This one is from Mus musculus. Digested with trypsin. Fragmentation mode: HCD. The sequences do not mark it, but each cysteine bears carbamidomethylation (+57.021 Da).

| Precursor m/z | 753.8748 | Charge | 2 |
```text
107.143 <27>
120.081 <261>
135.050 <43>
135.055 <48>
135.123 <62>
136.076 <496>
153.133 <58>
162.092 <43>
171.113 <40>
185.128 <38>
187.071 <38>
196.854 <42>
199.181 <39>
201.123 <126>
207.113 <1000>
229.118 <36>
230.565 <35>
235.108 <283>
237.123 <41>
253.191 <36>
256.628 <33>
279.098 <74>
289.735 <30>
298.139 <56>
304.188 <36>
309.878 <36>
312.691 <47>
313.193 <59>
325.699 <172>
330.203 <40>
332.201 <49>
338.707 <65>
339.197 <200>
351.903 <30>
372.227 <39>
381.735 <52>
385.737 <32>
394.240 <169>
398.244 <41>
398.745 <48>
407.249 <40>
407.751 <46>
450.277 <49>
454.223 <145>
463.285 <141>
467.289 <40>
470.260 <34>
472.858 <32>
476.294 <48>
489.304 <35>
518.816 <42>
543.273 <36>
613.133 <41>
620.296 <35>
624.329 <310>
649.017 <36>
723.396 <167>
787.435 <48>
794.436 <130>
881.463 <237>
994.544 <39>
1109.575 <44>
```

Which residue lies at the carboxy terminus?
Lysine, i.e. K.

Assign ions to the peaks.
120.081 -> immonium F; 135.123 -> y1-H2O; 136.076 -> immonium Y; 153.133 -> y1; 171.113 -> int AV; 187.071 -> int GE; 201.123 -> int LS; 207.113 -> a2; 229.118 -> int DL; 235.108 -> b2; 279.098 -> int YD; 339.197 -> y3; 454.223 -> y4; 624.329 -> y6; 723.396 -> y7; 794.436 -> y8; 881.463 -> y9; 994.544 -> y10; 1109.575 -> y11

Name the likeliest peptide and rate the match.
SFYDLSAVGLDGEK(+6.02), secure